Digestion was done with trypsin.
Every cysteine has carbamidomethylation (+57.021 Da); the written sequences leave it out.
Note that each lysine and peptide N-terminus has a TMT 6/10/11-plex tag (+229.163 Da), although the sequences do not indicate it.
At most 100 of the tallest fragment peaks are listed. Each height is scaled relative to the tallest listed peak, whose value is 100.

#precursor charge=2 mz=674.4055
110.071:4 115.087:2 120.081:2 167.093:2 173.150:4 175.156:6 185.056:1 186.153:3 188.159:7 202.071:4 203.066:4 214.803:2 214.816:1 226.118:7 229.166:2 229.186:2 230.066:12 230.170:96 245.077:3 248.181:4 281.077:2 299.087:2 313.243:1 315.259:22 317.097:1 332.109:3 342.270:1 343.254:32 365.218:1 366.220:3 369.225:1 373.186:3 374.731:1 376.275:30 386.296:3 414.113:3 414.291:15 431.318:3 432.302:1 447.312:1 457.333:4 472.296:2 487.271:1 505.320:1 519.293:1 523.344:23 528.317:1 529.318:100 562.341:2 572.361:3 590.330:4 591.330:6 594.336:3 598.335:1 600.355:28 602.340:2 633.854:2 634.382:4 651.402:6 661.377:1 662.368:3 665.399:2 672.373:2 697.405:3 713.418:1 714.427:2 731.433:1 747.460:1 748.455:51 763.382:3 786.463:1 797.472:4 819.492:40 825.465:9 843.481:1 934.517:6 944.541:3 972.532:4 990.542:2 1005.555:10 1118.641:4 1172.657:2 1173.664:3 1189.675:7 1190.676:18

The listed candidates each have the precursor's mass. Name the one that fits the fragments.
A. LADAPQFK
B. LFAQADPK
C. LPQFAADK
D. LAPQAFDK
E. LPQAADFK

Choose A, LADAPQFK. b and y ions matched: 15 for A, 4 for B, 6 for C, 6 for D and 6 for E.

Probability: 99%
Peak assignments: 120.081 (immonium F), 226.118 (internal-PQ), 230.170 (intact tag), 315.259 (a1), 343.254 (b1), 366.220 (y4-NH3^2+), 373.186 (internal-PQF), 374.731 (y4^2+), 376.275 (y1), 386.296 (a2), 414.291 (b2), 523.344 (y2), 529.318 (b3), 572.361 (a4), 600.355 (b4), 651.402 (y3), 665.399 (parent-H2O^2+), 697.405 (b5), 731.433 (y4-NH3), 748.455 (y4), 797.472 (a6), 819.492 (y5), 825.465 (b6), 934.517 (y6), 944.541 (a7), 972.532 (b7), 1005.555 (y7)